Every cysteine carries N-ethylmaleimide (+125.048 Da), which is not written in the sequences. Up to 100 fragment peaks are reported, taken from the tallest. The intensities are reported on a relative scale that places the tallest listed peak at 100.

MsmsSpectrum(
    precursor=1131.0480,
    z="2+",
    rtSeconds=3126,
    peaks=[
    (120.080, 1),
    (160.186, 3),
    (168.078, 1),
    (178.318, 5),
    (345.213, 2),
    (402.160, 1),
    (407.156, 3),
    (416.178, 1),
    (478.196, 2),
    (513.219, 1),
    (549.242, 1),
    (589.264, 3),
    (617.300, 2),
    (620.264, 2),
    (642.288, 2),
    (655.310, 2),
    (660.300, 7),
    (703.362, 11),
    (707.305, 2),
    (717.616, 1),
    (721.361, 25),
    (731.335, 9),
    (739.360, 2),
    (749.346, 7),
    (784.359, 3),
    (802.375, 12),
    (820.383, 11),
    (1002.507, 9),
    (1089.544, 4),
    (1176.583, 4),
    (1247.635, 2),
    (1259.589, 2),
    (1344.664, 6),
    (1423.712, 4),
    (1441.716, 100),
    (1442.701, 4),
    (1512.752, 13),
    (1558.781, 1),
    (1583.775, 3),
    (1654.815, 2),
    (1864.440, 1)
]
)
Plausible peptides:
1. SLFGSDAAAPPASSPTTPSSSPTK	0.90
Modified residues: none | Chemical formula: C97H153N25O37 | Calculated mass: 2260.0859 Da | Mass error: -2.0 ppm | Cleavages seen: 9 of 23 | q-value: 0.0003 | Observed mass: 2260.081 Da | Order not fixed by the main ion series: S1-D6, P11-A12, P15-T17, P18-S21, P22-K24
Interpreted peaks:
345.21: y3+
703.36: y7+
1002.51: y10+
1089.54: y11+
1176.58: y12+
1344.66: y14+
1441.72: y15+
721.36: y15++
1512.75: y16+
1654.82: y18+
749.35: b8+
820.38: b9+
1259.59: b14+
1423.71: y15-H2O+
589.26: b6-H2O+
660.30: b7-H2O+
731.34: b8-H2O+
802.38: b9-H2O+
407.16: internal FGSD
120.08: imm(F)

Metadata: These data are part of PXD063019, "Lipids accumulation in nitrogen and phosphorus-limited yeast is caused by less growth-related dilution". The study's record names Yarrowia lipolytica and Rhodotorula toruloides. Sample details: strain: IFO0880; material: cells; method: label-free data-dependent acquisition, Orbitrap Fusion Lumos. Protease for the digest: trypsin. Method used for fragmentation: HCD.